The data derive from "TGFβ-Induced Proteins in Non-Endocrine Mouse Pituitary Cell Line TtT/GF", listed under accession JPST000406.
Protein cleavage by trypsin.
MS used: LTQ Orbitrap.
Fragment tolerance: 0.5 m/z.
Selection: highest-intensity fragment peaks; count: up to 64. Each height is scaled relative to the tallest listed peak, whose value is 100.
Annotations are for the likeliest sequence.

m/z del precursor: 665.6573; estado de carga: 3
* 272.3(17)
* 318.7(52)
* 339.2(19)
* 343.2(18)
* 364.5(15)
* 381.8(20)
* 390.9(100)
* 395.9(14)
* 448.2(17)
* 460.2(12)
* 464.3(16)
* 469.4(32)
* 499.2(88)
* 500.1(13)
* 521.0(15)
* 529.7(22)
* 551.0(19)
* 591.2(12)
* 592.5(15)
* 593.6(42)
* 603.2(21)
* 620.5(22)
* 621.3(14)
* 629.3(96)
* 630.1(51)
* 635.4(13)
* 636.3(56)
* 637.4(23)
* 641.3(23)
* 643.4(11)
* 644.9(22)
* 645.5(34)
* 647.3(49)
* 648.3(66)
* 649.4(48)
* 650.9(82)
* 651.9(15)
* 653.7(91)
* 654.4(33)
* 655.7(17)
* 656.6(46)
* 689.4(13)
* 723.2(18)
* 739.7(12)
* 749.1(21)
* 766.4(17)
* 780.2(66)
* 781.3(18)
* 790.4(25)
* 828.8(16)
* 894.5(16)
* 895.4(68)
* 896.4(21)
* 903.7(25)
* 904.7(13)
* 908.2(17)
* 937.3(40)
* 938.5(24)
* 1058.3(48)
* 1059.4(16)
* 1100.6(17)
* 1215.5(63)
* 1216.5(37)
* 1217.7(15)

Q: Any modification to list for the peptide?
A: Yes, list a heavy SILAC label on R4, carbamidomethylation on C14 and a heavy SILAC label on R17.

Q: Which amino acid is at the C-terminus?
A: R = arginine.

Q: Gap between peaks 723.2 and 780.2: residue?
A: Observed 57.0, residue mass 57.0, matched to glycine (G).

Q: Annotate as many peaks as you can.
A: y7²⁺ = 390.9, y11²⁺ = 653.7, y4 = 499.2, y8 = 895.4, y7 = 780.2, b10 = 1215.5, y5 = 636.3, y5²⁺ = 318.7, y9 = 1058.3, b8 = 937.3, b10 13C = 1216.5, b8²⁺ = 469.4, y15²⁺ = 903.7, b7 = 790.4, b8 13C = 938.5, y5 13C = 637.4, y9²⁺ = 529.7, b13²⁺ = 749.1, y8 13C = 896.4, y10²⁺ or y15³⁺ = 603.2, b9²⁺ = 551.0, y3 = 339.2, y6 = 723.2, y7 13C = 781.3, b9 = 1100.6, y8²⁺ = 448.2, b16²⁺ = 908.2, y13²⁺ = 766.4, y9 13C = 1059.4, b4 = 464.3, b14²⁺ = 828.8, b7²⁺ = 395.9, y4 13C = 500.1, b6 = 689.4, b8-H2O²⁺ = 460.2

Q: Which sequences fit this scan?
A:
* TSLR[+6.0201]PQTFYDGSHC[+57.0215]SAR[+6.0201] - confident

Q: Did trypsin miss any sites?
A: No.

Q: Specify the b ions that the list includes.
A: b4, b6, b7, b8, b9, b10, b13, b14 and b16.

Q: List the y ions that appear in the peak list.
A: y3, y4, y5, y6, y7, y8, y9, y11, y13 and y15.